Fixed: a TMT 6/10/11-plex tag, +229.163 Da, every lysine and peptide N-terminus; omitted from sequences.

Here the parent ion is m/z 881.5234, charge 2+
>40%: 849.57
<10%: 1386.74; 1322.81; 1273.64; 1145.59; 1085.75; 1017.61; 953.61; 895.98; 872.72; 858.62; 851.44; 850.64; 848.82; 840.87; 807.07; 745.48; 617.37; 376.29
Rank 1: AQM(ox)TNILQQIK [highly likely, 90%]
Mods: oxidation on M3
Chemical formula: C71[13C]8H138N18[15N]2O22S
Matched intensity: 10%
Taxon: Homo sapiens
Measured neutral mass: 1761.032 Da
Interpreted peaks: 376.29 (y1), 617.37 (y3), 745.48 (y4), 858.62 (y5), 1017.61 (b7), 1145.59 (b8), 1273.64 (b9), 1386.74 (b10)

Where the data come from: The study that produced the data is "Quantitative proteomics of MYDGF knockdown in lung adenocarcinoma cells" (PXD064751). Source organism: Homo sapiens. The study examines which biological processes MYDGF regulates in lung cells, following its identification as a candidate regulator in EGFR wild-type lung adenocarcinoma. Cells from a normal lung fibroblast line, an EGFR wild-type and an EGFR-mutant adenocarcinoma line were treated with control or MYDGF siRNA and compared by TMT 6-plex proteomics. All six runs are strong cation exchange fractions of one pooled TMT mix. Proteins were proteolysed with trypsin. Precursors were fragmented using CID; instrument: Orbitrap Fusion Lumos. Fragment tolerance: 0.5 m/z.